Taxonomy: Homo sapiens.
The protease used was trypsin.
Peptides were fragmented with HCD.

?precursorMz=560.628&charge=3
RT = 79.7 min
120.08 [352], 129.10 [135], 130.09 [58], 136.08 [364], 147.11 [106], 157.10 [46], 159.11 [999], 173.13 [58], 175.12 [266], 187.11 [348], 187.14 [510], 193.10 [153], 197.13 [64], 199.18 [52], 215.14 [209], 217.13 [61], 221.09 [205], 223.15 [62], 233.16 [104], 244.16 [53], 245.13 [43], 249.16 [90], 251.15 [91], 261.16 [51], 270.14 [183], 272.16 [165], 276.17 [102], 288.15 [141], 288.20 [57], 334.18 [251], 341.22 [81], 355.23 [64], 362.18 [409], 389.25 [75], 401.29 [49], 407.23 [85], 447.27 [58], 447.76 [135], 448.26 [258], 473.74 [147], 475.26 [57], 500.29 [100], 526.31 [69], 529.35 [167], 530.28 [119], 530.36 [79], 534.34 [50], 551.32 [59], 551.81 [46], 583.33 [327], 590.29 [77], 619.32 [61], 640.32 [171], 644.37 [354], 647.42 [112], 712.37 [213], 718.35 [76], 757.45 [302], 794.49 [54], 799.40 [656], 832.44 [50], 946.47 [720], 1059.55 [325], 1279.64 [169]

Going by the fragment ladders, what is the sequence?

Neutral mass 1678.862 Da (precursor m/z 560.628, 3+).

y ions read from the C-terminal end; the starting point is water plus a proton (19.018):
y1 175.12: +156.10 = R
y2 276.17: +101.05 = T
y3 389.25: +113.08 = L/I
y4 526.31: +137.06 = H
y5 583.33: +57.02 = G
y6 712.37: +129.04 = possibly E
y7 799.40: +87.03 = S
y8 946.47: +147.07 = F
y9 1059.55: +113.08 = L/I
y11 1279.64: +220.09 = a gap consistent with G + Y
From the final y ion to the whole peptide (MH+): 400.23 = a gap that this step does not resolve

b-ion series, N-terminus onward, starting at 1.007 (a proton):
b2 187.11: +186.10 = a gap consistent with S + V
b3 288.15: +101.04 = T

Given the precursor mass, the b ion at 288.15 and the y ion at 1279.64 break bonds that are 113.09 apart: L/I

Combined: (186.10 Da)TL(220.09 Da)LFS(129.04 Da)GHLTR. These steps give only the mass of each gap. L is written for L/I.

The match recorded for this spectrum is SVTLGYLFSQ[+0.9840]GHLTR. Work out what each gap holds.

186.10: SV, 186.100 by calculation
220.09: GY, 220.085 by calculation
129.04: Q[+0.9840], 129.043 by calculation
Whole peptide: calculated 1678.868 Da, measured 1678.862.

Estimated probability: 99%
Annotated peaks: 175.12 (y1) | 276.17 (y2) | 389.25 (y3) | 526.31 (y4) | 583.33 (y5) | 712.37 (y6) | 799.40 (y7) | 946.47 (y8) | 473.74 (y8^2+) | 1059.55 (y9) | 530.28 (y9^2+) | 1279.64 (y11) | 640.32 (y11^2+) | 187.11 (b2) | 288.15 (b3) | 270.14 (b3-18) | 159.11 (a2) | 187.14 (internal TL-28) | 193.10 (internal GY-28) | 197.13 (internal TL-18) | 215.14 (internal TL) | 221.09 (internal GY) | 223.15 (internal HL-28) | 233.16 (internal LF-28) | 251.15 (internal HL) | 261.16 (internal LF) | 272.16 (internal TLG) | 120.08 (imm. F) | 136.08 (imm. Y)